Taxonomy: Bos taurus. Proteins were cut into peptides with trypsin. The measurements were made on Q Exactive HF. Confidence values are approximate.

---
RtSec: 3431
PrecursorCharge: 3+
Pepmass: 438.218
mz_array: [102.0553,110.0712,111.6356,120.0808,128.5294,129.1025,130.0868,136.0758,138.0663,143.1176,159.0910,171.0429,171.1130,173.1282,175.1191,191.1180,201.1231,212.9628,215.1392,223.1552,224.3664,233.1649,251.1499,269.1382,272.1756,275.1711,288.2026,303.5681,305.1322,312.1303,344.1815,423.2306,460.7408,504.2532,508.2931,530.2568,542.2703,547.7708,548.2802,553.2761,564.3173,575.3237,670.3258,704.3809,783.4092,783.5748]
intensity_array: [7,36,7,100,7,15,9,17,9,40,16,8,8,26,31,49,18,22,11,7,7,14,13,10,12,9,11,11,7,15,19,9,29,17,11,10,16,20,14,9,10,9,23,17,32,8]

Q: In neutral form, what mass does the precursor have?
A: By the relation M = (m/z − 1.00728) × 3, M is 1311.632 Da.

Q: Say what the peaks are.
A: [(175.1191, "y1 +R"), (542.2703, "y4 +YFG"), (670.3258, "y5 +Q"), (783.4092, "y6 +L"), (460.7408, "y7^2 +H"), (504.2532, "y8^2 +S"), (547.7708, "y9^2 +S"), (191.1180, "a2"), (223.1552, "int(HL-CO)"), (251.1499, "int(HL)"), (312.1303, "int(SSH)"), (110.0712, "H immonium"), (120.0808, "F immonium"), (136.0758, "Y immonium")]

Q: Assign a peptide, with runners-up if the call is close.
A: AFSSHLQYFGR (confident)

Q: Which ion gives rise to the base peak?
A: The signal at m/z 120.0808 corresponds to F immonium, namely the immonium ion of phenylalanine.

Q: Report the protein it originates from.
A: Integrin alpha-2 (ITGA2, P53710), residues 599 to 609.